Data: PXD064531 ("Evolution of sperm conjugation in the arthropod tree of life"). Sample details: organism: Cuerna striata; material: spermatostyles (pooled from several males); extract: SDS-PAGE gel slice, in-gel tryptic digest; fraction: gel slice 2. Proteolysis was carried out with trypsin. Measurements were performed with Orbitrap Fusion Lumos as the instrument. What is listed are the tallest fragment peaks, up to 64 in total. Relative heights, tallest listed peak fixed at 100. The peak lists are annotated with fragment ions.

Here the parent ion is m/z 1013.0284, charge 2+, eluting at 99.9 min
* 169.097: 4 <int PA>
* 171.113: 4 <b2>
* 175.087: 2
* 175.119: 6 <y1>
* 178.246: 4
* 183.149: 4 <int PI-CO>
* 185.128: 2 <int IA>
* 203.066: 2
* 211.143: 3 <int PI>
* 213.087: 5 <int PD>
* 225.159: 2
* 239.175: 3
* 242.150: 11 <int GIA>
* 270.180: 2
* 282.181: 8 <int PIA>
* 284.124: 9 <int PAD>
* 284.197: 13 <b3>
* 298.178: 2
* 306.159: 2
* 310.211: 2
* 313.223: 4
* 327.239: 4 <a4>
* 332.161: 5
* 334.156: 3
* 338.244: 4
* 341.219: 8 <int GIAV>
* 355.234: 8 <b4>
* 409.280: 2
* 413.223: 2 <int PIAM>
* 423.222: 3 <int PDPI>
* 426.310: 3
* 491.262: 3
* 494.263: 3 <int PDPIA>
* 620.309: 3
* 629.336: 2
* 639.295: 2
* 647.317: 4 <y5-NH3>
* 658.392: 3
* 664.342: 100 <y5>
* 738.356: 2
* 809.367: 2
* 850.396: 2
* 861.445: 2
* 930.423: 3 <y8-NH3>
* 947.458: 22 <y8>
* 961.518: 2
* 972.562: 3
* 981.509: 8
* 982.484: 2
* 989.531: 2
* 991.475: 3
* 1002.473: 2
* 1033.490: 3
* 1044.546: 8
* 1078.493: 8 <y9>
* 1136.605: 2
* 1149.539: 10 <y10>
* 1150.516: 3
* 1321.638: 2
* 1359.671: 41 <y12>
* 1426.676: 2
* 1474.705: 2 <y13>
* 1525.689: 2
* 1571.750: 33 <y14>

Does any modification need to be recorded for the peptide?
Negative.

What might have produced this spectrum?
LGIAVPDPIAMPADPYTQR
Conf.: 0.99

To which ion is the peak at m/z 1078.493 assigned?
Assignment for m/z 1078.493: y9, i.e. the last 9 residues (MPADPYTQR), charge 1+.

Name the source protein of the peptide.
DM10 domain-containing protein (g.39569, A0A1B6EXX9, Cuerna arida), residues 185 to 203; it is shared, with other genes numbering 2.